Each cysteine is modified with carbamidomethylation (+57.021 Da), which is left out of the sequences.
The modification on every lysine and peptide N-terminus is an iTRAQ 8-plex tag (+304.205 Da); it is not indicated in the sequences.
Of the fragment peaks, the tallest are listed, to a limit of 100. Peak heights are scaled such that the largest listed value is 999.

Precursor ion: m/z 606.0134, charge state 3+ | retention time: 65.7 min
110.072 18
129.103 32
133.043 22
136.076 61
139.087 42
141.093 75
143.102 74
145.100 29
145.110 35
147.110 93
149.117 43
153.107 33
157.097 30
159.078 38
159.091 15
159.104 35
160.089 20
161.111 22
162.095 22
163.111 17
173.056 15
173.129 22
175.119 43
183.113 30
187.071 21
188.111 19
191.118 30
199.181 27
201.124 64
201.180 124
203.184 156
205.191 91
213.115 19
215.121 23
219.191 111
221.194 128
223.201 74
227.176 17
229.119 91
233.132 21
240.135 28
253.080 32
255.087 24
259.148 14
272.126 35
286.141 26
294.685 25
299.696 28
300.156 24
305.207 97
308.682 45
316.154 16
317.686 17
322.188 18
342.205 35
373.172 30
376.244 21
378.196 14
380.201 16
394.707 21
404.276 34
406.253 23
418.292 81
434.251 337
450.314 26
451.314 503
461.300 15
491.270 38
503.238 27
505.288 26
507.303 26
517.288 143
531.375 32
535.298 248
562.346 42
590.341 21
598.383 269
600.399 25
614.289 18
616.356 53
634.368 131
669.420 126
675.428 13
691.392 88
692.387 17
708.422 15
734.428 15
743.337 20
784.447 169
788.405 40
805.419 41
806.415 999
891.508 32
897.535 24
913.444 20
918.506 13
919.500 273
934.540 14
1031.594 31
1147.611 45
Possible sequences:
#1 ETVGDLLDAFK 0.99
Modified residues: only the fixed ones
Calculated monoisotopic mass: 1815.0239 Da
Explained intensity: 60%
Bonds covered: 10 of 10
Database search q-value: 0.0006
Assignments:
  129.103 int. VG-CO
  157.097 int. VG
  173.056 int. GD
  173.129 int. TV-CO
  183.113 int. TV-H2O
  187.071 int. DA
  199.181 int. LL-CO
  201.124 int. TV
  227.176 int. LL
  229.119 int. DL
  299.696 y2++
  300.156 int. LDA
  373.172 int. TVGD
  406.253 a1
  434.251 b1
  451.314 y1
  507.303 a2
  517.288 b2-H2O
  535.298 b2
  598.383 y2
  616.356 b3-H2O
  634.368 b3
  669.420 y3
  691.392 b4
  784.447 y4
  788.405 b5-H2O
  806.415 b5
  891.508 a6
  897.535 y5
  919.500 b6
  1147.611 b8

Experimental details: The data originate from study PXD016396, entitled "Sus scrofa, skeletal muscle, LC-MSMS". Taxonomy: Sus scrofa domesticus. The protease here was trypsin. Fragmentation by HCD; spectra measured on Orbitrap Fusion.